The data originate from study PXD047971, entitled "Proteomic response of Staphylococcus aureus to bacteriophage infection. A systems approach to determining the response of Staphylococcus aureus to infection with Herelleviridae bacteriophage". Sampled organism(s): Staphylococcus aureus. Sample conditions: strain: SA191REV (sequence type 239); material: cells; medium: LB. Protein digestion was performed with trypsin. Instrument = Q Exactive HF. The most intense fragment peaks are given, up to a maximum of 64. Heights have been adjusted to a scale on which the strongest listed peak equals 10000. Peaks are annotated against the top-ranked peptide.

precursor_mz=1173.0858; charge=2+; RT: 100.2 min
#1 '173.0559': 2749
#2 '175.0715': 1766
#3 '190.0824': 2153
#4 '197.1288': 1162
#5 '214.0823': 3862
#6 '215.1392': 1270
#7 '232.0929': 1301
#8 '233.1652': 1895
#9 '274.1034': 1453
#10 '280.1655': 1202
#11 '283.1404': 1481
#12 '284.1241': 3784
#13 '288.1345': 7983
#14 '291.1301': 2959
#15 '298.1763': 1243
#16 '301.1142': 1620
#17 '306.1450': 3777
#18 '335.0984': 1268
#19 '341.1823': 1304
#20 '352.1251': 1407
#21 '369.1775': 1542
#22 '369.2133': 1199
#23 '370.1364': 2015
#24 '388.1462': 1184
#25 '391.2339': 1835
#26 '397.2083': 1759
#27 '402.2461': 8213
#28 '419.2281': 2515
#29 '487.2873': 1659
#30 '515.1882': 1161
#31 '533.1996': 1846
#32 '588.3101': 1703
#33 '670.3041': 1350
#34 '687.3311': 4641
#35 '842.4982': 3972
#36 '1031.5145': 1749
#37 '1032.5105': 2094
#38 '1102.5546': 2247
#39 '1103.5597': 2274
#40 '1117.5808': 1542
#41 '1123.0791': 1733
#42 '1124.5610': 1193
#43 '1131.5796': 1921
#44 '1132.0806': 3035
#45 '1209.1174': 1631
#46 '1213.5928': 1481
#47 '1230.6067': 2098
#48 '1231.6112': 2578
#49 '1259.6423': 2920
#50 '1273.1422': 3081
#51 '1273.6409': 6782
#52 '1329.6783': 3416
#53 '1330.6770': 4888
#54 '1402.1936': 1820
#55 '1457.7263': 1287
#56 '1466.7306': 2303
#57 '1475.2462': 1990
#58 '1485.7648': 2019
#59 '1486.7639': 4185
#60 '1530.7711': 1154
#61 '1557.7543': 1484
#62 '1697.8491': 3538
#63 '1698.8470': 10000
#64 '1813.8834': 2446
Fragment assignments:
288.1345 b3-H2O
301.1142 internal-NAD
306.1450 b3
369.1775 internal-PDGV
391.2339 a4
402.2461 y4
419.2281 b4
588.3101 y6
1031.5145 y10
1032.5105 y10 iso1
1102.5546 y11
1103.5597 y11 iso1
1213.5928 y12-H2O
1231.6112 y12
1330.6770 y13
1486.7639 y15
1698.8470 y17
1813.8834 y18
Candidate: GTFIIDPDGVVQ[Deamidated]ASEINADGIGR
Confidence: highly likely, 85%
Competing matches: none of these, less likely, 15%
PTMs: deamidation on Q12; Chemical formula: C101H161N27O37; Calculated mass: 2344.1547 Da; Mass error: +1.0 ppm; Intensity explained: 39%; Backbone bonds with an ion: 11 of 22; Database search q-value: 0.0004; Protein match: Alkyl hydroperoxide reductase C (ahpC, P0A0B5); Location: 123-145; Taxon: Staphylococcus aureus; Residues whose order the peaks leave open: G1-F3, P7-D8, G9-V10, S14-N17, A18-D19, G20-R23